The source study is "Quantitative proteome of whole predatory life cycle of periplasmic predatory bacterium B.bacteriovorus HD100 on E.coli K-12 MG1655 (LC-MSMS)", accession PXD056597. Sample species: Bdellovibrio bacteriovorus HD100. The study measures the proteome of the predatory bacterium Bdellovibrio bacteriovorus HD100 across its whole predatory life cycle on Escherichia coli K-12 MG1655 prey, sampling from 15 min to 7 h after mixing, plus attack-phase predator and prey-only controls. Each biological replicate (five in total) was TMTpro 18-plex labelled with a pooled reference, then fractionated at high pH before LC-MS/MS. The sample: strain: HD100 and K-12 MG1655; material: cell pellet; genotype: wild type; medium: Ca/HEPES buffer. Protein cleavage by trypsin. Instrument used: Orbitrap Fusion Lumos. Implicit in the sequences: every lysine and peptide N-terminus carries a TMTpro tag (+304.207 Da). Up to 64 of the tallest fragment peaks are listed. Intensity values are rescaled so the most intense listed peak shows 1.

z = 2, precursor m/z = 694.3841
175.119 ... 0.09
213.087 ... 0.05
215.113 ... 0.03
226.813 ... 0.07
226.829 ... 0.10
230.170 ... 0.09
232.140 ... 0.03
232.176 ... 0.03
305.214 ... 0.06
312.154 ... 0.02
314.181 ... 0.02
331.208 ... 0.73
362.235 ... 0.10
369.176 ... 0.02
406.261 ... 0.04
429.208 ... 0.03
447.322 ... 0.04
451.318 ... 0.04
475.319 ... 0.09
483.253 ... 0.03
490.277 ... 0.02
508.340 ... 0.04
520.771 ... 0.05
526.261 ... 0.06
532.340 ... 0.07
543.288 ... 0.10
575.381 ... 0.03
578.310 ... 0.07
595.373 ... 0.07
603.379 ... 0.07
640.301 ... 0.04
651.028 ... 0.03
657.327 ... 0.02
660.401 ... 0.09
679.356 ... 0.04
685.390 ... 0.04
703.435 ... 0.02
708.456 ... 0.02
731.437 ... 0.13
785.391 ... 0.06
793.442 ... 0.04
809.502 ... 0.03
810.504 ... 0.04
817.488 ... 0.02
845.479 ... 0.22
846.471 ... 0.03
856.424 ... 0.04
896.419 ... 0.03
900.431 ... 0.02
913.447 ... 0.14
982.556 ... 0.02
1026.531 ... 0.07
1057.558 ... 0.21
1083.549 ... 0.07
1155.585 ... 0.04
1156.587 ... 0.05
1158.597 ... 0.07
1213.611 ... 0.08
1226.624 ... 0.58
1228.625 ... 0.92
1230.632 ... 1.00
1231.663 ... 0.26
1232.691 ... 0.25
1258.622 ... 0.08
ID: GLGAGANPDVGR
Probability: 99%
Competing matches: none
Molecular formula: C52[13C]7H99N17[15N]2O19 | Monoisotopic mass: 1386.7540 Da | Precursor mass error: -0.3 ppm | Explained intensity: 37% | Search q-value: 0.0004 | Protein: Cell division protein FtsZ (ftsZ, Q6MIG9) | Taxon: Bdellovibrio bacteriovorus | Observed mass: 1386.754 Da
Assigned peaks: 175.119 -> y1 | 215.113 -> y2-NH3 | 232.140 -> y2 | 305.214 -> tag ion | 312.154 -> int(PDV) | 314.181 -> y3-NH3 | 331.208 -> y3 | 362.235 -> b1 | 369.176 -> int(PDVG) | 429.208 -> y4-NH3 | 447.322 -> a2 | 475.319 -> b2 | 526.261 -> y5-NH3 | 532.340 -> b3 | 543.288 -> y5 | 575.381 -> a4 | 603.379 -> b4 | 640.301 -> y6-NH3 | 657.327 -> y6 | 660.401 -> b5 | 731.437 -> b6 | 785.391 -> y8 | 817.488 -> a7 | 845.479 -> b7 | 856.424 -> y9 | 896.419 -> y10-NH3 | 913.447 -> y10 | 1026.531 -> y11 | 1057.558 -> b9
Looks chimeric with: TGDTISGK (2+), giving 451.318 -> y1 | 508.340 -> y2 | 578.310 -> b3 | 595.373 -> y3 | 679.356 -> b4 | 708.456 -> y4 | 809.502 -> y5